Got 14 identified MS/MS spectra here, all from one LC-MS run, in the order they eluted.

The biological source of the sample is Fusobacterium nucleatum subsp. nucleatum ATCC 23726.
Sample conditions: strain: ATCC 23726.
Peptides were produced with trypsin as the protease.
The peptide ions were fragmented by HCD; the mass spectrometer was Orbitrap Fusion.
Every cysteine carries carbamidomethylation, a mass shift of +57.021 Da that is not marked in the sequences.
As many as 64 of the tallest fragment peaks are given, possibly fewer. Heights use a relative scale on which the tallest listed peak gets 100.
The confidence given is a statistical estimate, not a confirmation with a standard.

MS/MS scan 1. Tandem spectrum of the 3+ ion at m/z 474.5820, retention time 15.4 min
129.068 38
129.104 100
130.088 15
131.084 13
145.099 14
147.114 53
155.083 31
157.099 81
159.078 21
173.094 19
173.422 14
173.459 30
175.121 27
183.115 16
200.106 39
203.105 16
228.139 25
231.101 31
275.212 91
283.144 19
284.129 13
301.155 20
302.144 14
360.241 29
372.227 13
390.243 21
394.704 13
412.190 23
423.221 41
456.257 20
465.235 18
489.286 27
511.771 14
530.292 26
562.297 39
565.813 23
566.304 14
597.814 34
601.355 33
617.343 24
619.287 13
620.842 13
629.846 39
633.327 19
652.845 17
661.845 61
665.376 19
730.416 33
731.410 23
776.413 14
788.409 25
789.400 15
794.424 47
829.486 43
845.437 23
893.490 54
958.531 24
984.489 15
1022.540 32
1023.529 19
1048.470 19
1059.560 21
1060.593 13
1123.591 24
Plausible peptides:
1. VGAATEVEM(ox)KDKK, probability 99%
Calculated monoisotopic mass: 1420.7232 Da; Explained intensity: 55%; Protein's organism: Fusobacterium nucleatum
Marked peaks: 129.104 is a2, 130.088 is y1-NH3, 147.114 is y1, 157.099 is b2, 200.106 is internal-GAA, 228.139 is b3, 275.212 is y2, 301.155 is internal-GAAT, 372.227 is y3-H2O, 390.243 is y3, 511.771 is y8²⁺, 562.297 is y9²⁺, 565.813 is y10-CH4SO²⁺, 597.814 is y10²⁺, 629.846 is y12-CH4SO²⁺, 652.845 is y12-H2O²⁺, 661.845 is y12²⁺, 665.376 is y5, 730.416 is y6-CH4SO, 776.413 is y6-H2O, 794.424 is y6, 829.486 is y7-CH4SO, 893.490 is y7, 958.531 is y8-CH4SO, 1022.540 is y8, 1123.591 is y9

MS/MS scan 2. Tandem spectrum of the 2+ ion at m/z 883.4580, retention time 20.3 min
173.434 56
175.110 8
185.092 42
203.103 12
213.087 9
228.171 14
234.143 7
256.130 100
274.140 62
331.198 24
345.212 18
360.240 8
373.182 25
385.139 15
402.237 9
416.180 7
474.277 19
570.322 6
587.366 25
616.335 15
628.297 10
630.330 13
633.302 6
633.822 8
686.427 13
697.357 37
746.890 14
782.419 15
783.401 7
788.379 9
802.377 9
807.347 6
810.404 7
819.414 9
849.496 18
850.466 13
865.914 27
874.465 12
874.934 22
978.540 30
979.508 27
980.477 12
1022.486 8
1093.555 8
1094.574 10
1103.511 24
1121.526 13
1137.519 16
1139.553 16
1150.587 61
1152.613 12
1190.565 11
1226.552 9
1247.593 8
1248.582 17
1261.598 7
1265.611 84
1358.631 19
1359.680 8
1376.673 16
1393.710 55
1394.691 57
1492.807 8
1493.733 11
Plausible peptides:
1. TTAVKDGDEYVLNGRK, probability 99%
Calculated monoisotopic mass: 1764.9006 Da; Explained intensity: 58%; Protein's organism: Fusobacterium nucleatum
Marked peaks: 175.110 is a2, 185.092 is b2-H2O, 203.103 is b2, 228.171 is internal-VK, 256.130 is b3-H2O, 274.140 is b3, 360.240 is y3, 416.180 is internal-KDGD, 474.277 is y4, 587.366 is y5, 616.335 is b6, 633.302 is y11²⁺, 686.427 is y6, 697.357 is y12²⁺, 746.890 is y13²⁺, 782.419 is y14²⁺, 788.379 is b8, 810.404 is b15²⁺, 849.496 is y7, 874.465 is precursor-H2O²⁺, 874.934 is precursor-NH3²⁺, 978.540 is y8, 1093.555 is y9, 1150.587 is y10, 1247.593 is y11-H2O, 1248.582 is y11-NH3, 1265.611 is y11, 1376.673 is y12-NH3, 1393.710 is y12

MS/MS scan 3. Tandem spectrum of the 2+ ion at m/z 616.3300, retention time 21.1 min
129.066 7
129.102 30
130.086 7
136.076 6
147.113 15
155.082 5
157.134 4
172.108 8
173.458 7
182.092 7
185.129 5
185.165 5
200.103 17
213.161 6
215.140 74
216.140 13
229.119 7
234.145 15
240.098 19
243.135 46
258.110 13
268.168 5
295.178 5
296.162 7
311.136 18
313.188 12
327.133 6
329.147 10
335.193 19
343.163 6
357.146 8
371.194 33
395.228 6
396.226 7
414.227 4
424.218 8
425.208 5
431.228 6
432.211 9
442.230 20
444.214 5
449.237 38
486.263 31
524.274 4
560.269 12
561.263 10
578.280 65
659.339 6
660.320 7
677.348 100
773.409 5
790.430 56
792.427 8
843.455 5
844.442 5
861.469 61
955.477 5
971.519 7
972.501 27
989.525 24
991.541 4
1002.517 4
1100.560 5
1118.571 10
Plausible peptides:
1. IEQAIVENTSK, probability 99%
Calculated monoisotopic mass: 1230.6456 Da; Explained intensity: 87%; Protein's organism: Fusobacterium nucleatum
Marked peaks: 129.102 is y1-H2O, 130.086 is y1-NH3, 147.113 is y1, 157.134 is internal-AI-CO, 172.108 is internal-QA-CO, 185.129 is internal-AI, 185.165 is internal-IV-CO, 200.103 is internal-QA, 213.161 is internal-IV, 215.140 is a2, 229.119 is internal-VE, 234.145 is y2, 240.098 is internal-EQ-H2O, 243.135 is b2, 258.110 is internal-EQ, 311.136 is internal-EQA-H2O, 313.188 is internal-QAI, 329.147 is internal-EQA, 335.193 is y3, 343.163 is internal-VEN, 371.194 is b3, 424.218 is b4-H2O, 425.208 is b4-NH3, 431.228 is y4-H2O, 432.211 is y4-NH3, 442.230 is b4, 449.237 is y4, 486.263 is y9-H2O²⁺, 560.269 is y5-H2O, 578.280 is y5, 659.339 is y6-H2O, 660.320 is y6-NH3, 677.348 is y6, 773.409 is y7-NH3, 790.430 is y7, 843.455 is y8-H2O, 844.442 is y8-NH3, 861.469 is y8, 971.519 is y9-H2O, 972.501 is y9-NH3, 989.525 is y9, 1100.560 is y10-H2O, 1118.571 is y10

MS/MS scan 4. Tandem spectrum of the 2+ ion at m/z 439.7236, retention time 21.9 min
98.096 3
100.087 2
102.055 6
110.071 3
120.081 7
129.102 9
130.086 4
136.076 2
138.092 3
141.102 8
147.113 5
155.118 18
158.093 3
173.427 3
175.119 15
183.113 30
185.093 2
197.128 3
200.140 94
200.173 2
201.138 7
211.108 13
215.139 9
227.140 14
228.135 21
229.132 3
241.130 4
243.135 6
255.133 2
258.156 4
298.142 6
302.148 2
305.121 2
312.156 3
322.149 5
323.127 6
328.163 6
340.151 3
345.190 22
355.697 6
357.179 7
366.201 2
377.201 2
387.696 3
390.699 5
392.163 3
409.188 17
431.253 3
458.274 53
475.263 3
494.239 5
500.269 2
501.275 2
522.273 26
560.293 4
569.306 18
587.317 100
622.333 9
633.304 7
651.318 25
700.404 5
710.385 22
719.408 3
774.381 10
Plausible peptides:
1. NLELSM(ox)R, probability 99%
Calculated monoisotopic mass: 877.4328 Da; Explained intensity: 60%; Protein's organism: Fusobacterium nucleatum
Marked peaks: 102.055 is imm E, 158.093 is y1-NH3, 175.119 is y1, 200.140 is a2, 211.108 is b2-NH3, 228.135 is b2, 258.156 is y2-CH4SO, 340.151 is b3-NH3, 345.190 is y3-CH4SO, 357.179 is b3, 392.163 is y3-NH3, 409.188 is y3, 458.274 is y4-CH4SO, 522.273 is y4, 587.317 is y5-CH4SO, 633.304 is y5-H2O, 651.318 is y5, 700.404 is y6-CH4SO

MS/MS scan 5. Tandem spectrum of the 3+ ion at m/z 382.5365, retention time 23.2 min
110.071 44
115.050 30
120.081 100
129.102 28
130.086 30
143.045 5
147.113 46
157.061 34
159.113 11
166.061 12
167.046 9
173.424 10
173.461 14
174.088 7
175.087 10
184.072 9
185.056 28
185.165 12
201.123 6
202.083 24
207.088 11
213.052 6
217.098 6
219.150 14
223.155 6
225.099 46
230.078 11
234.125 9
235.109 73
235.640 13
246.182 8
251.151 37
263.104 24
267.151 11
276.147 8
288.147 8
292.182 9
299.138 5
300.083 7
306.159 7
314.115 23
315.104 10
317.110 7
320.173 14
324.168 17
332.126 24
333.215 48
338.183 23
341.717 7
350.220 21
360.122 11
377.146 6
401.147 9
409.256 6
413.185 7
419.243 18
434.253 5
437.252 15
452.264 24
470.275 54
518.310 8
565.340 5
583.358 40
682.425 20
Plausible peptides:
1. SNDFVIHSVK, probability 99%
Calculated monoisotopic mass: 1144.5877 Da; Explained intensity: 72%; Protein's organism: Fusobacterium nucleatum
Marked peaks: 110.071 is imm H, 120.081 is imm F, 129.102 is y1-H2O, 130.086 is y1-NH3, 147.113 is y1, 174.088 is a2, 184.072 is b2-H2O, 185.056 is b2-NH3, 202.083 is b2, 207.088 is internal-HS-H2O, 223.155 is internal-IH-CO, 225.099 is internal-HS, 230.078 is internal-ND, 235.109 is internal-DF-CO, 235.640 is y4²⁺, 246.182 is y2, 251.151 is internal-IH, 263.104 is internal-DF, 292.182 is y5²⁺, 300.083 is b3-NH3, 306.159 is internal-HSV-H2O, 317.110 is b3, 320.173 is internal-IHS-H2O, 324.168 is internal-HSV, 333.215 is y3, 338.183 is internal-IHS, 341.717 is y6²⁺, 350.220 is internal-VIH, 377.146 is internal-NDF, 437.252 is internal-VIHS, 452.264 is y4-H2O, 470.275 is y4, 583.358 is y5, 682.425 is y6

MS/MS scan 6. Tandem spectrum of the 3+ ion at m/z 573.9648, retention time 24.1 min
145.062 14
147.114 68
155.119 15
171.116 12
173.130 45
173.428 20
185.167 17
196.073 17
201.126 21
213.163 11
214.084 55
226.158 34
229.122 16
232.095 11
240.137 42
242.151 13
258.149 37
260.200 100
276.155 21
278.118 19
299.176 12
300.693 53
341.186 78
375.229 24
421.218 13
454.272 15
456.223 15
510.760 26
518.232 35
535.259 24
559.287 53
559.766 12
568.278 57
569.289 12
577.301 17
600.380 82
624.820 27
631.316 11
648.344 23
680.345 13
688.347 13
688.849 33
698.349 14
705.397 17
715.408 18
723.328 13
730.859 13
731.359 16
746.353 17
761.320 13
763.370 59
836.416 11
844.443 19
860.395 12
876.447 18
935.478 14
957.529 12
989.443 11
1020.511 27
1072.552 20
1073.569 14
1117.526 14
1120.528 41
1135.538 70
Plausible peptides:
1. KEYNIDLEDPKDIK, probability 99%
Calculated monoisotopic mass: 1718.8727 Da; Explained intensity: 55%; Protein's organism: Fusobacterium nucleatum
Marked peaks: 147.114 is y1, 201.126 is internal-ID-CO, 226.158 is internal-PK, 229.122 is internal-ID, 240.137 is b2-H2O, 258.149 is b2, 260.200 is y2, 278.118 is internal-YN, 300.693 is y5²⁺, 341.186 is internal-DPK, 375.229 is y3, 421.218 is b3, 454.272 is internal-PKDI, 518.232 is b4-NH3, 535.259 is b4, 600.380 is y5, 631.316 is b5-NH3, 648.344 is b5, 715.408 is y6, 730.859 is b12²⁺, 731.359 is b12²⁺+i, 746.353 is b6-NH3, 763.370 is b6, 844.443 is y7, 876.447 is b7, 957.529 is y8, 1072.552 is y9, 1120.528 is b9

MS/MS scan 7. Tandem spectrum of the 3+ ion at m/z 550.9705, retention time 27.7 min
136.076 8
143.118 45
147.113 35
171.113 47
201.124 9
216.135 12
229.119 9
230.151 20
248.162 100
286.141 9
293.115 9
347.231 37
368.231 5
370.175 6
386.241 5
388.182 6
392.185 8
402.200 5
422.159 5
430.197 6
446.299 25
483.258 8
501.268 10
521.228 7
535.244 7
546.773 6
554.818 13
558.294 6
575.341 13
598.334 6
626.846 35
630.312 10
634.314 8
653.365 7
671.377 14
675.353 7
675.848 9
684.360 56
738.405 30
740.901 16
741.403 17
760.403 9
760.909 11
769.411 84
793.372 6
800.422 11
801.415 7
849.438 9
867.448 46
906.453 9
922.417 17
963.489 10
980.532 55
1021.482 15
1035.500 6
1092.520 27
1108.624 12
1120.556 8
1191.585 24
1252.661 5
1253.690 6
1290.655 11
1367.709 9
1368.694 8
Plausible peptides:
1. IGIDGSKLEYEVVTK, probability 99%
Calculated monoisotopic mass: 1649.8876 Da; Explained intensity: 78%; Protein's organism: Fusobacterium nucleatum
Marked peaks: 136.076 is imm Y, 143.118 is a2, 147.113 is y1, 171.113 is b2, 201.124 is internal-VT, 216.135 is internal-SK, 229.119 is internal-ID, 230.151 is y2-H2O, 248.162 is y2, 286.141 is internal-GID, 293.115 is internal-EY, 347.231 is y3, 386.241 is internal-GSKL, 388.182 is internal-DGSK, 392.185 is internal-YEV, 422.159 is internal-EYE, 446.299 is y4, 521.228 is internal-EYEV, 535.244 is internal-LEYE, 554.818 is y9²⁺, 575.341 is y5, 598.334 is y10²⁺, 626.846 is y11²⁺, 653.365 is b7-H2O, 671.377 is b7, 675.353 is y12-H2O²⁺, 675.848 is y12-NH3²⁺, 684.360 is y12²⁺, 738.405 is y6, 740.901 is y13²⁺, 741.403 is y13²⁺+i, 760.403 is y14-H2O²⁺, 760.909 is y14-H2O²⁺+i, 769.411 is y14²⁺, 849.438 is y7-H2O, 867.448 is y7, 980.532 is y8, 1108.624 is y9, 1367.709 is y12

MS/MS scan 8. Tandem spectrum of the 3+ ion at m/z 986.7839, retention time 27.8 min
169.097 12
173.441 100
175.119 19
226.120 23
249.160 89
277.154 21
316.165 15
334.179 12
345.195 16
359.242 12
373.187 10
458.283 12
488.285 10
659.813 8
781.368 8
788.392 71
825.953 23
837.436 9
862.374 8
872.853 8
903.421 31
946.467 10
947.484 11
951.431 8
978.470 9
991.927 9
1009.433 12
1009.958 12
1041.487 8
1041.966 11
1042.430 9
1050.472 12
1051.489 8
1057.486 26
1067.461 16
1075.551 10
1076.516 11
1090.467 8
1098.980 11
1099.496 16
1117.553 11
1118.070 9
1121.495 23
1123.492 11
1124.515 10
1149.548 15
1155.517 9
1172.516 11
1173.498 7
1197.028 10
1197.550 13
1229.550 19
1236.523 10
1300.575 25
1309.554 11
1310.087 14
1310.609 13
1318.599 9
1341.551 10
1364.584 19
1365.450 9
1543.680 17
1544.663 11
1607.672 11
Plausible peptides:
1. YLGPAFIDVHTHGADGADAM(ox)DGNEEALR, probability 99%
Calculated monoisotopic mass: 2957.3250 Da; Explained intensity: 47%; Protein's organism: Fusobacterium nucleatum
Marked peaks: 169.097 is internal-PA, 175.119 is y1, 226.120 is internal-GPA, 249.160 is a2, 277.154 is b2, 316.165 is b3-H2O, 334.179 is b3, 359.242 is y3, 373.187 is internal-GPAF, 488.285 is y4, 788.392 is y7, 872.853 is y17²⁺, 903.421 is y8, 991.927 is y19²⁺, 1050.472 is y9, 1090.467 is y21-NH3²⁺, 1098.980 is y21²⁺, 1121.495 is y10, 1155.517 is y22²⁺, 1236.523 is y11, 1300.575 is b25²⁺, 1364.584 is y13, 1543.680 is y16-CH4SO, 1607.672 is y16

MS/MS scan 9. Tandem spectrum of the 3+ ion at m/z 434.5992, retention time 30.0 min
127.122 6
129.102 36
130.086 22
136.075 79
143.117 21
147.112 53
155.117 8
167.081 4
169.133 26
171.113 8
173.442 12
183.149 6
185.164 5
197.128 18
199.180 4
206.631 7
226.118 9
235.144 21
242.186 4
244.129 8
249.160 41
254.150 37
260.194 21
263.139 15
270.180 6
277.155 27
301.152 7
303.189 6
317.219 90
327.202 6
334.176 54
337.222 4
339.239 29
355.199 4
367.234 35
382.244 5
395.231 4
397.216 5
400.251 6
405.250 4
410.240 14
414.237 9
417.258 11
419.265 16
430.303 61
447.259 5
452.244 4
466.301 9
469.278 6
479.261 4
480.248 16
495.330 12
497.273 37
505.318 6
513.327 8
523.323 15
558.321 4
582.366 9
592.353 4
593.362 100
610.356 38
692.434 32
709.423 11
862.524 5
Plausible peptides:
1. DKPVGLVYIGIK, probability 99%
Calculated monoisotopic mass: 1300.7755 Da; Explained intensity: 80%; Protein's organism: Fusobacterium nucleatum
Marked peaks: 129.102 is y1-H2O, 130.086 is y1-NH3, 136.075 is imm Y, 143.117 is internal-GL-CO, 147.112 is y1, 169.133 is internal-PV-CO, 171.113 is internal-GL, 197.128 is internal-PV, 226.118 is b2-H2O, 235.144 is internal-VY-CO, 242.186 is y2-H2O, 244.129 is b2, 249.160 is internal-YI-CO, 254.150 is internal-PVG, 260.194 is y2, 263.139 is internal-VY, 270.180 is internal-VGL, 277.155 is internal-YI, 317.219 is y3, 334.176 is internal-YIG, 367.234 is internal-PVGL, 382.244 is internal-KPVG, 430.303 is y4, 447.259 is internal-YIGI, 466.301 is internal-PVGLV, 469.278 is a5, 479.261 is b5-H2O, 480.248 is b5-NH3, 497.273 is b5, 592.353 is b6-H2O, 593.362 is y5, 610.356 is b6, 692.434 is y6, 709.423 is b7

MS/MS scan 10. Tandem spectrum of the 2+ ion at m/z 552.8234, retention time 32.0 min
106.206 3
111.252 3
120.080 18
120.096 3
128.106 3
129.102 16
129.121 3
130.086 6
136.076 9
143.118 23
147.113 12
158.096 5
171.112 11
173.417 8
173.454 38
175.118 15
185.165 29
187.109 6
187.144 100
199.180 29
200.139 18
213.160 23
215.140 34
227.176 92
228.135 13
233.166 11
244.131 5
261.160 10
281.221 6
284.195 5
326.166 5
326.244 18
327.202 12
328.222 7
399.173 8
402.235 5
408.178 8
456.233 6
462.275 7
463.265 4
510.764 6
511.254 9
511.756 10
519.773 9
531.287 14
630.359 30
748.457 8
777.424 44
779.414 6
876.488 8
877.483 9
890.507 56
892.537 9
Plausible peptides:
1. TILFVENIR, probability 98%
Calculated monoisotopic mass: 1103.6339 Da; Explained intensity: 37%; Protein's organism: Fusobacterium nucleatum
Marked peaks: 120.080 is imm F, 175.118 is y1, 187.144 is a2, 215.140 is b2, 328.222 is b3, 531.287 is y4, 630.359 is y5, 777.424 is y6, 890.507 is y7

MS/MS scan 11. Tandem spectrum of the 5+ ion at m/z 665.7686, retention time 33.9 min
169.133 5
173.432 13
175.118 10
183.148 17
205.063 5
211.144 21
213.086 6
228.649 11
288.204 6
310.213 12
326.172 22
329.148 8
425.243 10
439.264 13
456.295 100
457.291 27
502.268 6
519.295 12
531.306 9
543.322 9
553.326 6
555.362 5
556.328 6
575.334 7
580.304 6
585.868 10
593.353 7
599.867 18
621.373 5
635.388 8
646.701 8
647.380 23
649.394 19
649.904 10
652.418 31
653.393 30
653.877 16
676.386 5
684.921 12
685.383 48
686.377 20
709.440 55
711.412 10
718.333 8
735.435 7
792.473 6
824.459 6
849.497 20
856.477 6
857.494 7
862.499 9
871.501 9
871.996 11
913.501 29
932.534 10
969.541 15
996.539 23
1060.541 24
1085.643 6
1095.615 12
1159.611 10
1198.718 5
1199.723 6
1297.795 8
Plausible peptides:
1. KYNLKPLVEIVATGTGGVDPLVM(ox)GM(ox)GPVPAIR, probability 99%
Calculated monoisotopic mass: 3323.7985 Da; Explained intensity: 74%; Protein's organism: Fusobacterium nucleatum
Marked peaks: 175.118 is y1, 183.148 is internal-PL-CO, 205.063 is internal-M(ox)G, 211.144 is internal-PL, 213.086 is internal-DP, 228.649 is y4²⁺, 288.204 is y2, 310.213 is internal-PLV, 326.172 is internal-DPL, 329.148 is internal-GGVD, 425.243 is internal-VDPL, 439.264 is y4-NH3, 456.295 is y4, 502.268 is b4-NH3, 519.295 is b4, 543.322 is b9²⁺, 555.362 is y5, 580.304 is y11²⁺, 599.867 is b10²⁺, 635.388 is y6-NH3, 647.380 is b5, 649.394 is b11²⁺, 652.418 is y6, 684.921 is b12²⁺, 685.383 is y13²⁺, 709.440 is y7, 735.435 is b13²⁺, 792.473 is y8-CH4SO, 849.497 is y9-CH4SO, 856.477 is y8, 862.499 is b17-H2O²⁺, 871.501 is b17²⁺, 871.996 is b17²⁺+i, 913.501 is y9, 969.541 is b19-H2O²⁺, 996.539 is y10-CH4SO, 1060.541 is y10, 1085.643 is b9, 1159.611 is y11, 1198.718 is b10, 1199.723 is b10+i, 1297.795 is b11

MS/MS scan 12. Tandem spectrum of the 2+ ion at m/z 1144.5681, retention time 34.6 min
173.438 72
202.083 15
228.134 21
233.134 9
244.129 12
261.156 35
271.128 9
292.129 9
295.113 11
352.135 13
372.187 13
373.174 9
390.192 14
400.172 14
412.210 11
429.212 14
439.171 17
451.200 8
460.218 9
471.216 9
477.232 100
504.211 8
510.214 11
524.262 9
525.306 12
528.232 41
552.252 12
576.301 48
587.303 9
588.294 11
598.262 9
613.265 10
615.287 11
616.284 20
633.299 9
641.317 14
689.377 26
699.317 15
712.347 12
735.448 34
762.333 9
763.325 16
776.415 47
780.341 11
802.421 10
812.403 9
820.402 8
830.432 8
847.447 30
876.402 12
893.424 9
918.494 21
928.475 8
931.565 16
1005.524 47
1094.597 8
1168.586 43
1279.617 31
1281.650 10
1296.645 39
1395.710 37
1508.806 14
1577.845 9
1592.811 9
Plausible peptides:
1. GGLNSGFM(ox)IVQYSAASLVSENK, probability 99%
Calculated monoisotopic mass: 2287.1154 Da; Explained intensity: 61%; Protein's organism: Fusobacterium nucleatum
Marked peaks: 202.083 is internal-NS, 228.134 is b3, 244.129 is y2-NH3, 261.156 is y2, 292.129 is internal-QY, 295.113 is internal-FM(ox), 352.135 is internal-GFM(ox), 372.187 is y3-H2O, 373.174 is y3-NH3, 390.192 is y3, 429.212 is b5, 477.232 is y4, 576.301 is y5, 615.287 is b7-H2O, 616.284 is b7-NH3, 633.299 is b7, 689.377 is y6, 762.333 is b8-H2O, 776.415 is y7, 780.341 is b8, 830.432 is y8-NH3, 847.447 is y8, 876.402 is b9-NH3, 893.424 is b9, 918.494 is y9, 1005.524 is y10, 1168.586 is y11, 1279.617 is y12-NH3, 1296.645 is y12, 1395.710 is y13, 1508.806 is y14

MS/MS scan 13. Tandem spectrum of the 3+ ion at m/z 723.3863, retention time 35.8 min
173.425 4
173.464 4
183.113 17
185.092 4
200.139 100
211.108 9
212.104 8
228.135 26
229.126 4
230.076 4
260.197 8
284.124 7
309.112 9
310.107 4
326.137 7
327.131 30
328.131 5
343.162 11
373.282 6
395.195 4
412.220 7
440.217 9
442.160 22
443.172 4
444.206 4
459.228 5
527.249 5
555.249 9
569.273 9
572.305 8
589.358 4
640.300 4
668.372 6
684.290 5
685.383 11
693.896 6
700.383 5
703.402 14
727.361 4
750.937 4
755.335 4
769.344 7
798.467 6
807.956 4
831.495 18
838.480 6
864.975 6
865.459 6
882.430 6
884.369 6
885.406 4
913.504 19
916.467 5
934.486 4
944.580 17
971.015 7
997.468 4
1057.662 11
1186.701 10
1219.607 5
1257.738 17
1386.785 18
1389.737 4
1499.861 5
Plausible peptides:
1. NIDPNDIEAEIIKNTDLIK, probability 99%
Calculated monoisotopic mass: 2167.1372 Da; Explained intensity: 67%; Protein's organism: Fusobacterium nucleatum
Marked peaks: 200.139 is a2, 211.108 is b2-NH3, 212.104 is internal-PN, 228.135 is b2, 230.076 is internal-ND, 260.197 is y2, 326.137 is b3-NH3, 327.131 is internal-DPN, 343.162 is b3, 373.282 is y3, 412.220 is a4, 440.217 is b4, 442.160 is internal-DPND, 589.358 is y5, 685.383 is y6-H2O, 693.896 is y12²⁺, 703.402 is y6, 807.956 is y14²⁺, 831.495 is y7, 864.975 is y15²⁺, 913.504 is y16²⁺, 944.580 is y8, 971.015 is y17²⁺, 1057.662 is y9, 1186.701 is y10, 1257.738 is y11, 1386.785 is y12, 1499.861 is y13
Likely also present: DRFAPIFSVADLGIVGDLHK (3+), giving 668.372 is y6, 700.383 is b6, 838.480 is y8, 934.486 is b8, 1219.607 is b11

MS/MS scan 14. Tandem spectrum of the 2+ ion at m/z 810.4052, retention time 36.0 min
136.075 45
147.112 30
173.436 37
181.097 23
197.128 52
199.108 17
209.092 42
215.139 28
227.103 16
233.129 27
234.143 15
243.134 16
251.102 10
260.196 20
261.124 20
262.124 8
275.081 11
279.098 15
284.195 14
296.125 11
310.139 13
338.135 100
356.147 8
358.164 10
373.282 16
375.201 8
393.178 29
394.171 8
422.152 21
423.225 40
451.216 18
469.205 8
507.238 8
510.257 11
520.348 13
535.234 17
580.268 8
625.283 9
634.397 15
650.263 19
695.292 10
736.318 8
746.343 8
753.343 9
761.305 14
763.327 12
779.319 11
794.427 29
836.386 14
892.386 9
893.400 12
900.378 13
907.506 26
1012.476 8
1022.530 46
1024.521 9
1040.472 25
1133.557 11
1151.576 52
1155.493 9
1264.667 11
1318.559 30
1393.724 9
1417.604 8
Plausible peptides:
1. EPEIEDLCNFLIK, probability 99%
Calculated monoisotopic mass: 1618.7913 Da; Explained intensity: 50%; Protein's organism: Fusobacterium nucleatum
Marked peaks: 147.112 is y1, 199.108 is a2, 209.092 is b2-H2O, 215.139 is internal-EI-CO, 227.103 is b2, 243.134 is internal-EI, 260.196 is y2, 275.081 is internal-CN, 338.135 is b3-H2O, 356.147 is b3, 358.164 is internal-IED, 373.282 is y3, 375.201 is internal-NFL, 422.152 is internal-CNF, 451.216 is b4-H2O, 520.348 is y4, 535.234 is internal-LCNF, 580.268 is b5-H2O, 634.397 is y5, 695.292 is b6-H2O, 794.427 is y6, 907.506 is y7, 1022.530 is y8, 1133.557 is y9-H2O, 1151.576 is y9, 1264.667 is y10, 1393.724 is y11